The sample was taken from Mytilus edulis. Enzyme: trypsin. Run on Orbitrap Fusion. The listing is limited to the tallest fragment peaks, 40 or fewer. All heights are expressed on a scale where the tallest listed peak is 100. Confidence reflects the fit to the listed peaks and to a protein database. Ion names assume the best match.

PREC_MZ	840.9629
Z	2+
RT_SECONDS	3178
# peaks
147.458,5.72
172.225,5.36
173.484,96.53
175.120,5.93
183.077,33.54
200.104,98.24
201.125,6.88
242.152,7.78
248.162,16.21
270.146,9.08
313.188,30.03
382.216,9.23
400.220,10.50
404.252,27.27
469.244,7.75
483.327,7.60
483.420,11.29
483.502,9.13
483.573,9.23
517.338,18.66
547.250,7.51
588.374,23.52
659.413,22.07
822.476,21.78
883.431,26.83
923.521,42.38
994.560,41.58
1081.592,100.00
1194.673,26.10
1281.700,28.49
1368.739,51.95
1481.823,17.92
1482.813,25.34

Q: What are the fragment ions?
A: y2 (248.162), y3 (404.252), y4 (517.338), y5 (588.374), y6 (659.413), y7 (822.476), y8 (923.521), y9 (994.560), y10 (1081.592), y11 (1194.673), y12 (1281.700), y13 (1368.739), y14 (1481.823), b2 (200.104), b3 (313.188), b4 (400.220), b2-NH3 (183.077), b5-H2O (469.244), internal LS (201.125), internal QL (242.152), y14+i (1482.813)

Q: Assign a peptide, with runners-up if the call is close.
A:
#1 AQLSSLSATYAALK[Formyl]TK (prob. 90%)

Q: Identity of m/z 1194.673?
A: Peak m/z 1194.673 -> y11: the last 11 residues (LSATYAALKTK), charge 1+.

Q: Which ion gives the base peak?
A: The ion y10 gives the peak at m/z 1081.592; it corresponds to the last 10 residues (SATYAALKTK), charge 1+.

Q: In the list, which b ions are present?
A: b2, b3 and b4.